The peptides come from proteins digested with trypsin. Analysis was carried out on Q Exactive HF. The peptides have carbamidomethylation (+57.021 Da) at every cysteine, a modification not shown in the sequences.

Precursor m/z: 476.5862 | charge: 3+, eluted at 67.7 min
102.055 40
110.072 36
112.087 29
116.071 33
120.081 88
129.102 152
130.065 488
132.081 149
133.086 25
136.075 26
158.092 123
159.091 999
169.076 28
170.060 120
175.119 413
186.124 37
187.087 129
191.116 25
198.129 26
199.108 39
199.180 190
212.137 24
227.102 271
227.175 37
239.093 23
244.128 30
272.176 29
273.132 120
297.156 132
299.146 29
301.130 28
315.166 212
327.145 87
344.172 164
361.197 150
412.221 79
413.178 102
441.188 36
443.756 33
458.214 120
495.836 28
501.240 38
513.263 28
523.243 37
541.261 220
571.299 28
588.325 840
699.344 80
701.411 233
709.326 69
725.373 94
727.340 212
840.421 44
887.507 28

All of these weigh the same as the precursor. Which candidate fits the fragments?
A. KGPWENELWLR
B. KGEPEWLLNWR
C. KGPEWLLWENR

B, which is KGEPEWLLNWR. Matches (b and y ions) = 2 for A, 10 for B and 3 for C.

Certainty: very high, 99%
Peak identities: 102.055: immonium E, 112.087: immonium R-NH3, 158.092: y1-NH3, 159.091: immonium W, 175.119: y1, 186.124: b2, 199.108: int(EP-CO), 199.180: int(LL-CO), 227.102: int(EP), 227.175: int(LL), 273.132: int(NW-CO), 297.156: b3-H2O, 301.130: int(NW), 315.166: b3, 344.172: y2-NH3, 361.197: y2, 412.221: b4, 413.178: int(PEW), 458.214: y3-NH3, 513.263: a5, 541.261: b5, 571.299: y4-NH3, 588.325: y4, 699.344: a6, 701.411: y5, 709.326: b6-H2O, 727.340: b6, 840.421: b7